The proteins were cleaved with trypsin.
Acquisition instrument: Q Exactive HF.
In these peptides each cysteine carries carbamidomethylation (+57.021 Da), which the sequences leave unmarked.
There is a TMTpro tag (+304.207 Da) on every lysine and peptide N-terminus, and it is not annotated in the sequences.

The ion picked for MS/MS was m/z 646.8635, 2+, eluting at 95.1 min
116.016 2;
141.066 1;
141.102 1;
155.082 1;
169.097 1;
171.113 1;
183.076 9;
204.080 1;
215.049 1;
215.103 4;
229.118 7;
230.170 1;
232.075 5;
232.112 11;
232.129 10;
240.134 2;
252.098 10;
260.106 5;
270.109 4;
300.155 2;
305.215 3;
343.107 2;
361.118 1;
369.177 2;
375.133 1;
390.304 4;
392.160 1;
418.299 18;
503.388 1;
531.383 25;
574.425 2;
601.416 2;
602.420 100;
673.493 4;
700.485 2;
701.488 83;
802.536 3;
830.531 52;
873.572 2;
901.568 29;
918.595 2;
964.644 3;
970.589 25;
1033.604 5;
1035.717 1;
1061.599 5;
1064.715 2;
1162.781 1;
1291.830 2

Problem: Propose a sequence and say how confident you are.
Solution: LLAVEACVN (confidence 99%)

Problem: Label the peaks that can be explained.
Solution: {"171.113": "int(AV)", "204.080": "int(AC-CO)", "215.103": "y2-NH3", "229.118": "int(VE)", "232.075": "int(AC)", "232.112": "int(CV-CO)", "232.129": "y2", "260.106": "int(CV)", "300.155": "int(AVE)", "305.215": "tag ion", "343.107": "int(EAC-H2O)", "361.118": "int(EAC)", "375.133": "y3-NH3", "390.304": "a1", "392.160": "y3", "418.299": "b1", "503.388": "a2", "531.383": "b2", "574.425": "a3", "602.420": "b3", "673.493": "a4", "701.488": "b4", "802.536": "a5", "830.531": "b5", "873.572": "a6", "901.568": "b6", "1033.604": "a7", "1061.599": "b7"}

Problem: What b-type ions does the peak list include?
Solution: b1, b2, b3, b4, b5, b6 and b7.